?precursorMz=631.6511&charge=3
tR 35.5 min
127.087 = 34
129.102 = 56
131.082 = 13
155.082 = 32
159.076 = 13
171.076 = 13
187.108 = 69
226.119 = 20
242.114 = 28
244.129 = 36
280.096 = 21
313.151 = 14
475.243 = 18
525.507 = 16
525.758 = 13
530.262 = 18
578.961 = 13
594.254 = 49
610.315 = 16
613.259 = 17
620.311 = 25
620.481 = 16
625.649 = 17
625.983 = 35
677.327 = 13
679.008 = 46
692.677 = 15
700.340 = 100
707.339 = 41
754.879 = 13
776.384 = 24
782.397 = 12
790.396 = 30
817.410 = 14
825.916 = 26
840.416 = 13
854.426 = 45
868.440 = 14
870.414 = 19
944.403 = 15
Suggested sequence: GTTADKIAADNKLADKNM(ox)
ID confidence: fairly high
Elemental formula: C77H133N23O30S
Precursor mass error: +0.3 ppm
Bonds covered: 6 of 17
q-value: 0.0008
Protein match: Immunoglobulin G-binding protein A (spa, P38507)
Observed mass: 1891.931 Da
Fragment annotation:
| m/z | ion |
|---|---|
| 594.254 | y5 |
| 707.339 | y6 |
| 625.983 | prec-H2O+++ iso1 |
| 242.114 | b3-H2O |
| 280.096 | y2 |
| 475.243 | y8++ |
| 625.649 | prec-H2O+++ |
| 610.315 | prec-CH4SO+++ |
| 817.410 | y15++ |
| 313.151 | b4-H2O |
| 159.076 | b2 |
| 131.082 | a2 |
| 578.961 | y16+++ |

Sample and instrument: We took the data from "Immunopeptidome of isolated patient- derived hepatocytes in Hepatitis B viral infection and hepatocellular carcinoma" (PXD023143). Sample origin: Homo sapiens. Recorded for this sample: extract: HLA-I bound peptides (immunoprecipitation). The workflow contained no protease digestion step. Recorded with HCD fragmentation (instrument: Orbitrap Fusion Lumos).